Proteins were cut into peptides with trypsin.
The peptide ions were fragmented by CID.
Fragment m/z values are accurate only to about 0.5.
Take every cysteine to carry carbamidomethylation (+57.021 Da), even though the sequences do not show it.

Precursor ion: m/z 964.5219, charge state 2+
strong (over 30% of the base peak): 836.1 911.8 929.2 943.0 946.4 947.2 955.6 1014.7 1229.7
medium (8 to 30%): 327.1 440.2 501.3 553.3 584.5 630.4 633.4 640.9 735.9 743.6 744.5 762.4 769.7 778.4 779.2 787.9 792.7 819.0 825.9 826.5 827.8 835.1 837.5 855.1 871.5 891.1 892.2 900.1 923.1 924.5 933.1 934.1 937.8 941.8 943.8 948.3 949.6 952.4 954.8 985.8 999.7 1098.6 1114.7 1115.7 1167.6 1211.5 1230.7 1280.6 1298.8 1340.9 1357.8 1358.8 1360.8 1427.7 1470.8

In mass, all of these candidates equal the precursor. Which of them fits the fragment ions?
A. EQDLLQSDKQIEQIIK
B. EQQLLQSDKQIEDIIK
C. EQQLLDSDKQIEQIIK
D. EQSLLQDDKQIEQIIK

Select D (EQSLLQDDKQIEQIIK). Matched ions (b and y): 14 for A, 6 for B, 14 for C and 19 for D.

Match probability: 99%
Peak annotations: b3-H2O 327.1, b4-H2O 440.2, y4 501.3, b5-H2O 553.3, y5 630.4, y12^2+ 735.9, y6 743.6, y6 M+1 744.5, y13^2+ 792.7, b14^2+ 835.1, y14^2+ 836.1, y7 871.5, y15^2+ 900.1, b8 929.2, precursor-H2O^2+ 955.6, y8 999.7, y9 1114.7, y9 M+1 1115.7, b10-H2O 1167.6, y10 1229.7, y10 M+1 1230.7, b11-H2O 1280.6, b11 1298.8, y11 1357.8, y11 M+1 1358.8, b12 1427.7, y12 1470.8